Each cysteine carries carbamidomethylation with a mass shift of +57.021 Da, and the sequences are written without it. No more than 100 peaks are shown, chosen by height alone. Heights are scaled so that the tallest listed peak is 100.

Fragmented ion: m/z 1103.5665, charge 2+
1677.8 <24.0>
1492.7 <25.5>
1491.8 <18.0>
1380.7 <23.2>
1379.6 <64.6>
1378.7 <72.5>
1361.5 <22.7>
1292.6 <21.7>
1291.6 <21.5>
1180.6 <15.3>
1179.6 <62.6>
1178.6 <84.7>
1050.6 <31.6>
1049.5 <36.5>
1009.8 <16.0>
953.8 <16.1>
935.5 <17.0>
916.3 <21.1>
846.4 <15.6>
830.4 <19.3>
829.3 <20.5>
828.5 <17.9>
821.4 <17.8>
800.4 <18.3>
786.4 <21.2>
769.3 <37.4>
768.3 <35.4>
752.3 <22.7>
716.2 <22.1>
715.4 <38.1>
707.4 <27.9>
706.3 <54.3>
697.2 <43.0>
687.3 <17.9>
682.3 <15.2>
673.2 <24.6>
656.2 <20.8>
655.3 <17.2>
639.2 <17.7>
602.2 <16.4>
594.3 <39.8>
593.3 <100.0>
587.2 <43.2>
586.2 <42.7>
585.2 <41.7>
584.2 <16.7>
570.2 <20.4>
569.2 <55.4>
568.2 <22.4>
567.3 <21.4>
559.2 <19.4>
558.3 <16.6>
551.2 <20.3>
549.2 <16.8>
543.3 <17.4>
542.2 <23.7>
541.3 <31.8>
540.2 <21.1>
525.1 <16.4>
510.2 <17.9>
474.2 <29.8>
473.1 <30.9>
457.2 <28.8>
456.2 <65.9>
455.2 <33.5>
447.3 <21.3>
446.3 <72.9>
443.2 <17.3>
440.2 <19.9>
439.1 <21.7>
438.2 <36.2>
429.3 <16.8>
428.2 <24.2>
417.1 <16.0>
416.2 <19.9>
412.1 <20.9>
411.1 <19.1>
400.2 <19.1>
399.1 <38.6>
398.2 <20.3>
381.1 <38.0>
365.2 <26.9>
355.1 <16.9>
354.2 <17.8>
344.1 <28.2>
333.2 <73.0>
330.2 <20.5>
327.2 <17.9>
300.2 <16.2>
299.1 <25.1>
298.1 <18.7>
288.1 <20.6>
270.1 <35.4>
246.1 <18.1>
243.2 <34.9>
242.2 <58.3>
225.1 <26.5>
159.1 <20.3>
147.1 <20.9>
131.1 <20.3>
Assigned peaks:
593.3  y5
1178.6  y10
333.2  y3
446.3  y4
1378.7  y12
1379.6  y12+i
1179.6  y10+i
242.2  b2
569.2  b6-NH3
706.3  y6
697.2  b7-H2O
586.2  b6
594.3  y5+i
715.4  b7
1049.5  y9
707.4  y6+i
225.1  b2-NH3
299.1  b3
428.2  y4-H2O
1677.8  y15
568.2  b6-H2O
716.2  b7+i
1292.6  y11+i
1291.6  y11
447.3  y4+i
147.1  y1
570.2  b6-NH3+i
400.2  b4
800.4  a8
246.1  y2
1491.8  y13
687.3  a7
828.5  b8
821.4  y7
935.5  y8
558.3  a6
Peptide candidates: {"IQGTEGEISIENNDIFLSVK": 0.99}
Mods: none
Elemental formula: C96H156N24O35
Calculated monoisotopic mass: 2205.1165 Da
Share of listed intensity explained: 47%
Bond coverage: 18 of 19
Protein: Oxidoreductase-like (Tery_4981, Q10V29)
Organism: Trichodesmium erythraeum
Measured neutral mass: 2205.118 Da
Residues whose order the peaks leave open: I1-Q2

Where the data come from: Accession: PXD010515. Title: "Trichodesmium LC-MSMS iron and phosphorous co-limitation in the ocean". The sample was taken from Trichodesmium erythraeum IMS101. Recorded for this sample: strain: IMS101. For digestion, trypsin was used. The spectra were recorded on Orbitrap Fusion. Fragment m/z values are accurate only to about 0.5.